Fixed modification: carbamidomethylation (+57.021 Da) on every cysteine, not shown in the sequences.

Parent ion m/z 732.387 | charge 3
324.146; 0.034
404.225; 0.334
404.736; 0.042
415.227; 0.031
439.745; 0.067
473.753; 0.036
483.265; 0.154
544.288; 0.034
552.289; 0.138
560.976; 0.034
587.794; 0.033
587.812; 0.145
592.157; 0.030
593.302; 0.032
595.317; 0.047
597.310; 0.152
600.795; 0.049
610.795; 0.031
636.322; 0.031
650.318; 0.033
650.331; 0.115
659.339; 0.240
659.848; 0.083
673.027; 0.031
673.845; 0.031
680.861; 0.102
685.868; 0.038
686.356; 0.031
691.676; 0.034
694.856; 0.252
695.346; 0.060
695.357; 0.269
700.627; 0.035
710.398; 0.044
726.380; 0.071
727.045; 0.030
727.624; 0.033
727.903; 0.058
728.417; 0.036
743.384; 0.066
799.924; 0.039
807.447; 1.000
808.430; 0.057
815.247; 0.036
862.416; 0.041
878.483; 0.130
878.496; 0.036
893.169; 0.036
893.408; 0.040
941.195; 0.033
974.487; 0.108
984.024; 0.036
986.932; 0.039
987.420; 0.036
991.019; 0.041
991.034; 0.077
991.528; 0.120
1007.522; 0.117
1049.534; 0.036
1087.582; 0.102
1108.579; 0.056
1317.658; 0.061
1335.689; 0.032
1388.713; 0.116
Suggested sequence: VDPSEHPVLLTEAPLNPRPN 90%
Formula: C97H155N27O31 | Bond coverage: 9 of 19 | Source protein: Actin, cytoplasmic 2 (NEF87_003313, A0ABY6HUK8) | Position in protein: 99-118 | Observed mass: 2194.139 Da | Peptide ends: one end was not made by the enzyme
Assigned peaks: 807.447 = y7; 404.225 = y7++; 695.357 = b13++ isotope; 694.856 = b13++; 659.339 = b12++; 483.265 = y4; 597.310 = y5; 878.483 = y8; 991.528 = y18++ isotope; 1007.522 = y9; 1388.713 = b13; 650.331 = b12-H2O++; 974.487 = b9; 1087.582 = b10; 991.034 = y18++; 726.380 = parent-H2O+++; 439.745 = y8++; 743.384 = b14++; 1317.658 = b12; 1108.579 = y10; 710.398 = y6; 799.924 = b15++; 544.288 = b10++; 324.146 = b6-H2O++

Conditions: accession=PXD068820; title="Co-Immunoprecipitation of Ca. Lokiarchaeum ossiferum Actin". The sample was sourced from Candidatus Lokiarchaeum ossiferum. The sample: material: formaldehyde-crosslinked cell lysate; treatment: anti-Lokiactin antibody pull-down; extract: immunoprecipitation, on-bead digest. Cleavage enzyme: trypsin. Instrument for these spectra: timsTOF HT.